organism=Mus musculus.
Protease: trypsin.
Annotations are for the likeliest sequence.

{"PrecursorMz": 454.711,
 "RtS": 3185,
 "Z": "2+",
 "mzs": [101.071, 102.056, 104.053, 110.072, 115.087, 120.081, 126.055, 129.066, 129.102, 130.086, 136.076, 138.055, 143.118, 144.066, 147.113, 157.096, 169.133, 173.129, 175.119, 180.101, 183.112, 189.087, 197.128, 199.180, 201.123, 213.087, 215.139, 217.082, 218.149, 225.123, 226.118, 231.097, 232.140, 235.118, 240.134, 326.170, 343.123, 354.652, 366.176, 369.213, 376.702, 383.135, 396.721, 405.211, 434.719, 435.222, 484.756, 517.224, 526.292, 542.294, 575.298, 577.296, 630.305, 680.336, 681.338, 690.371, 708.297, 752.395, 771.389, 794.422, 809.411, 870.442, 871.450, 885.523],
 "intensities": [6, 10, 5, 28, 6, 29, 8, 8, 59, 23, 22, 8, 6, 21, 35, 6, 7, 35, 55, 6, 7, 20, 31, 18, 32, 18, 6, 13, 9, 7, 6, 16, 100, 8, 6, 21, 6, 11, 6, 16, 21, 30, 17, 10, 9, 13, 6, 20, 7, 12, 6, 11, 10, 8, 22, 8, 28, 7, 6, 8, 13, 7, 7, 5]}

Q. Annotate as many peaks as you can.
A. y1 = 175.119, y2 = 232.140, y3 = 383.135, y6 = 708.297, y6^2 = 354.652, b2 = 201.123, b5 = 526.292, b2-H2O = 183.112, a2 = 173.129, internal-PDL = 326.170

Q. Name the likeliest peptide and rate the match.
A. ISPDLC[Trioxidation]GR [fairly high, 90%]

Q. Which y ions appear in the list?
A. y1, y2, y3 and y6.

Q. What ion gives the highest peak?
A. The ion y2 gives the peak at m/z 232.140; it corresponds to the last 2 residues (GR), charge 1+.

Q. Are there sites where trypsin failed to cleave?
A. No missed sites.

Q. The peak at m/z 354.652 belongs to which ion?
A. m/z 354.652 = y6^2; the last 6 residues (PDLCGR), charge 2+.